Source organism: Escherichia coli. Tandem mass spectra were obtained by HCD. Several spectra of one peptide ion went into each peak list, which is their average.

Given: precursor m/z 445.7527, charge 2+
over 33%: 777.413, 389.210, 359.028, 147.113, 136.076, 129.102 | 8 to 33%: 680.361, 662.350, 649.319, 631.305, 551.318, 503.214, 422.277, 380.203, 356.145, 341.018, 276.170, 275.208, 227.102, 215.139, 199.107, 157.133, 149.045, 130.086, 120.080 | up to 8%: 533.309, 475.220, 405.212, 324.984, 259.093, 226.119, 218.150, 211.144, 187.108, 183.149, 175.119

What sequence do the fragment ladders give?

A precursor at m/z 445.7527 with charge 2+ means a neutral mass of 889.491 Da.

Start at 19.018 (water plus a proton) and follow the y series from the C-terminus:
y1 147.113: +128.095 = K
y2 275.208: +128.095 = K
y3 422.277: +147.069 = F
y4 551.318: +129.041 = E
y5 680.361: +129.043 = E
y6 777.413: +97.052 = P
Between the last y ion and the whole peptide (MH+): 113.09 = L/I

matched_peptide = IPEEFKK; calculated_mass = 889.491 Da. The steps do not tell L from I, so the letters chosen there are not shown by the ladders.

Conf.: near certain, 99%
Matched peaks:
ion	m/z
Imm-F	120.08
y1-H2O	129.10
y1-NH3	130.09
y1	147.11
a2	183.15
PE-CO internal	199.11
b2	211.14
PE internal	227.10
EE internal	259.09
y2	275.21
FK internal	276.17
PEE internal	356.15
y6-H2O(2+)	380.20
y6(2+)	389.21
EFK internal	405.21
y3	422.28
PEEF internal	503.21
y4-H2O	533.31
y4	551.32
PEEFK internal	631.31
y5-H2O	662.35
y5	680.36
y6	777.41